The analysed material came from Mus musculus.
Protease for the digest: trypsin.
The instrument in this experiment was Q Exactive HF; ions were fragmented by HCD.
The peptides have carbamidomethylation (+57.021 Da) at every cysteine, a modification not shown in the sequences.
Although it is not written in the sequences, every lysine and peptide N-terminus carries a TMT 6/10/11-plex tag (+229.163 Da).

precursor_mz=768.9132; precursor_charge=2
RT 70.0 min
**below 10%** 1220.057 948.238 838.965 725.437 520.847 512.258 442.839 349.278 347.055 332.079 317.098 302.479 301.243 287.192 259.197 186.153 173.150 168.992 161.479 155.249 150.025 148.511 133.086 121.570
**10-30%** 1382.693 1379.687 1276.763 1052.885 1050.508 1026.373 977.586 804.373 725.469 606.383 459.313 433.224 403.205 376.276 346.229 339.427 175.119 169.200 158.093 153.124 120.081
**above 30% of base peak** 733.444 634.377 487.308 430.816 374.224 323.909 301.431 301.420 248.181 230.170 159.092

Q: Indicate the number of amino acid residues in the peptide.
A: 13 amino acid residues.

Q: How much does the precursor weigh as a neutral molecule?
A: 1535.812 Da, where the mass equals 2 times (m/z − 1.00728).

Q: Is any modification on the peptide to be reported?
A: No modifications to list.

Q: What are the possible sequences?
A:
1) GSIFVWASGNGGR, high, 99%

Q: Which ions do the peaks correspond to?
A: 175.12 -> y1, 403.21 -> y4, 804.37 -> y8, 1050.51 -> y10, 287.19 -> b1, 374.22 -> b2, 487.31 -> b3, 634.38 -> b4, 733.44 -> b5, 158.09 -> y1-NH3, 259.20 -> a1, 346.23 -> a2, 459.31 -> a3, 606.38 -> a4, 433.22 -> int(FVW), 120.08 -> immonium F, 159.09 -> immonium W, 230.17 -> tag ion

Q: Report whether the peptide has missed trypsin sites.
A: No.

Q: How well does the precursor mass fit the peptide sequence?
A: +4.6 ppm, based on a calculated m/z of 768.9097.

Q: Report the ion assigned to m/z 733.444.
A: Peak m/z 733.444 -> b5: the first 5 residues (GSIFV), charge 1+.

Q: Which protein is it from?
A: Furin (Furin, P23188), residues 286 to 298 (shared; other genes: 2).